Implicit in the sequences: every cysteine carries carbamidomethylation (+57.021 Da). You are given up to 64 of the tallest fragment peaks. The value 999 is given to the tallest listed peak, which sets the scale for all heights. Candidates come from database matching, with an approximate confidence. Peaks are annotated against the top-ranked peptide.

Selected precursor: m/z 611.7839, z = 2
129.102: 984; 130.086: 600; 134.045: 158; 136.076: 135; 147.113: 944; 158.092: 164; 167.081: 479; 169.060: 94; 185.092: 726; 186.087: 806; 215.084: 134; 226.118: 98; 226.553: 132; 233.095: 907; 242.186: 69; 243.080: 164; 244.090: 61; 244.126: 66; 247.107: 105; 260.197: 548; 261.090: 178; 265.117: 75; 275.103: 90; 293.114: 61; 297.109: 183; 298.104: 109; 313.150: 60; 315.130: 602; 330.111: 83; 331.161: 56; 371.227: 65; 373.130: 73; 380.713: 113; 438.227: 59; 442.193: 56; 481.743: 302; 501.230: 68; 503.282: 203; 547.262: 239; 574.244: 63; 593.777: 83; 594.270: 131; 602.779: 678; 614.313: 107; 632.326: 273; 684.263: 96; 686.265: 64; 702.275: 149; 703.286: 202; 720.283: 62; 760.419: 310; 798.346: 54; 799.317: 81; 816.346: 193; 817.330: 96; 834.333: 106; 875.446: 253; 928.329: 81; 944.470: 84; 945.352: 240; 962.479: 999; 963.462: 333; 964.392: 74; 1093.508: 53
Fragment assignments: {"147.113": "y1 +K", "260.197": "y2 +L", "503.282": "y4 +NE", "632.326": "y5 +E", "760.419": "y6 +K", "380.713": "y6 2+", "875.446": "y7 +D", "438.227": "y7 2+", "962.479": "y8 +S", "481.743": "y8 2+", "547.262": "y9 2+ +M", "261.090": "b2 +EM", "720.283": "b6", "834.333": "b7 +N", "129.102": "y1-H2O", "130.086": "y1-NH3", "242.186": "y2-H2O", "371.227": "y3-H2O", "614.313": "y5-H2O", "944.470": "y8-H2O", "243.080": "b2-H2O", "330.111": "b3-H2O", "702.275": "b6-H2O", "233.095": "a2", "602.779": "precursor-H2O 2+", "244.090": "internal EN", "313.150": "internal SDK-H2O", "331.161": "internal SDK", "501.230": "internal KENE"}
First choice: EMSDKENELK, 99%
PTMs: none
Formula: C49H83N13O21S
Mass error: -1.2 ppm
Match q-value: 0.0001
Protein: DUF2225 domain-containing protein (Ferpe_2042, H9UEZ6)
Position in protein: 138-147
Organism: Fervidobacterium pennivorans

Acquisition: The origin of the sample is Fervidobacterium pennivorans DSM 9078. The sample: strain: DSM 9078; genome: CP003260. Proteins were cut into peptides with trypsin. What were the spectra measured on? Orbitrap Exploris 480.